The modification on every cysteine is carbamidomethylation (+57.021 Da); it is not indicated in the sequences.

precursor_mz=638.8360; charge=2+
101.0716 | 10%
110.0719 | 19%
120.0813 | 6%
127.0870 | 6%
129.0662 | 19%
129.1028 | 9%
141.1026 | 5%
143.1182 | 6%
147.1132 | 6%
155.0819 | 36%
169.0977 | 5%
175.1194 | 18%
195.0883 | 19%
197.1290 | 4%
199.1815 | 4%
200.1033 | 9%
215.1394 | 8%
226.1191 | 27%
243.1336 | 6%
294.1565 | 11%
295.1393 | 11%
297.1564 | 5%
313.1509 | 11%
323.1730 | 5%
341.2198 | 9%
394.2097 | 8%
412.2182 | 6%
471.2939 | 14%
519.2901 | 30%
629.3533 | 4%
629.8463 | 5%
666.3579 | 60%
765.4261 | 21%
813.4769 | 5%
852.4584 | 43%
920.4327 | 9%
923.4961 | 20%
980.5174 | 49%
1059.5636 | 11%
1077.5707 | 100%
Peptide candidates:
- GAAPGASVFGTSVR (secure, 99%)
Precursor mass error: +0.2 ppm; Share of listed intensity explained: 75%; Bond coverage: 9 of 13; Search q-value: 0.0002; Protein: 2-methylcitrate dehydratase (prpD, A0ABY3YSM0); Protein positions: 75-88; Species: Streptomyces rimosus; Measured neutral mass: 1275.657 Da; Order taken from the database: G1-A2, G10-V13
Matched peaks:
175.1194	y1
519.2901	y5
666.3579	y6
765.4261	y7
852.4584	y8
923.4961	y9
980.5174	y10
1077.5707	y11
129.0662	b2
200.1033	b3
297.1564	b4
1059.5636	y11-H2O
101.0716	a2
127.0870	internal PG-CO
141.1026	internal AP-CO
155.0819	internal PG
169.0977	internal AP
226.1191	internal APG
313.1509	internal PGAS
412.2182	internal PGASV
120.0813	immonium F

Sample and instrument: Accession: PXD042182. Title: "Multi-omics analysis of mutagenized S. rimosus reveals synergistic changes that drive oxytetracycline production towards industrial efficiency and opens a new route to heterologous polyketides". The sample was taken from Streptomyces rimosus subsp. rimosus. The proteins had been digested by trypsin. Spectra were acquired on Q Exactive HF. Fragment m/z values are singly charged equivalents where a charge could be assigned, and as recorded otherwise.